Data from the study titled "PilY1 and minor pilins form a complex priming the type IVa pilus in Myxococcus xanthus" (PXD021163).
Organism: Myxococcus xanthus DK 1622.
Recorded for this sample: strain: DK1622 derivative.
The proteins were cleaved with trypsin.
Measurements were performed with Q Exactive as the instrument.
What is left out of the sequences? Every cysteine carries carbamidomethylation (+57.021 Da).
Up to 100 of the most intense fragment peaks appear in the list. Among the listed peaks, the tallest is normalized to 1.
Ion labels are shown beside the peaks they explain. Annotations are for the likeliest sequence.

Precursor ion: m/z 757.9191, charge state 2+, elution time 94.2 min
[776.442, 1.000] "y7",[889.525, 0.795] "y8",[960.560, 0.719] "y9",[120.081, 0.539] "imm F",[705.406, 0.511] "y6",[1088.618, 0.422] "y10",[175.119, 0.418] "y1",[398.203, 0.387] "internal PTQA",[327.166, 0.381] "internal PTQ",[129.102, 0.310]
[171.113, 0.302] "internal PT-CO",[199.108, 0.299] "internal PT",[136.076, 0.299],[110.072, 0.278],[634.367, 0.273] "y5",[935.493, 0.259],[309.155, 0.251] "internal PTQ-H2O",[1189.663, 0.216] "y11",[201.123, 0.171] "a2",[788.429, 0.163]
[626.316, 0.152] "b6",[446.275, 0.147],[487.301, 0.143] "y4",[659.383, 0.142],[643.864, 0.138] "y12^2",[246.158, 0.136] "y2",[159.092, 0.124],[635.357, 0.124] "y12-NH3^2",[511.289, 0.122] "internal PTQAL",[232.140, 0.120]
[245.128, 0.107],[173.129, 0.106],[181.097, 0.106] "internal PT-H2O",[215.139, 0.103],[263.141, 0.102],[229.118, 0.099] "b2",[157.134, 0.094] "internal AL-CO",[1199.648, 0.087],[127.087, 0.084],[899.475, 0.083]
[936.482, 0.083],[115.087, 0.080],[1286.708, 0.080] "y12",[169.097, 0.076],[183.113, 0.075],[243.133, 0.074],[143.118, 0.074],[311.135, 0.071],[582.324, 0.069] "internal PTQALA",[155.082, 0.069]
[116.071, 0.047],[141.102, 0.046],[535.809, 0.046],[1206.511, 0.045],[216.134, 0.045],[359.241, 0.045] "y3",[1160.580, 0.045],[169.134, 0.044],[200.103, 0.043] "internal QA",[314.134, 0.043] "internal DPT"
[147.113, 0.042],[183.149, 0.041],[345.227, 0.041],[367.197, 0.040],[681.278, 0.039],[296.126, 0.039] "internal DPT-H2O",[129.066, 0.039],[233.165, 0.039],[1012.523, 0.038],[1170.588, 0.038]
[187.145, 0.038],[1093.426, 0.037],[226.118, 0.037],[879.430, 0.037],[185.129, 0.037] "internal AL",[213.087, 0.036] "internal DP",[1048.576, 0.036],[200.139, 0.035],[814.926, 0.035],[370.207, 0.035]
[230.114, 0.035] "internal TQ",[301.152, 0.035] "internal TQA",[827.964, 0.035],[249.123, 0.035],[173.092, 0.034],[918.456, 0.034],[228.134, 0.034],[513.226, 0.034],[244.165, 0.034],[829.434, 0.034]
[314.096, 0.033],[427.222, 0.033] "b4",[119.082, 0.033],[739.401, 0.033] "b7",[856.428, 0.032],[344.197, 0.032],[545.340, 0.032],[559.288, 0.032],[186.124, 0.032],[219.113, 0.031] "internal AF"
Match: LDPTQALAAFQLAR [99%]
PTMs: none
Chemical formula: C68H111N19O20
Theoretical neutral mass: 1513.8253 Da
Explained intensity: 65%
Organism: Myxococcus xanthus
Measured neutral mass: 1513.824 Da
Residues whose order the peaks leave open: L1-D2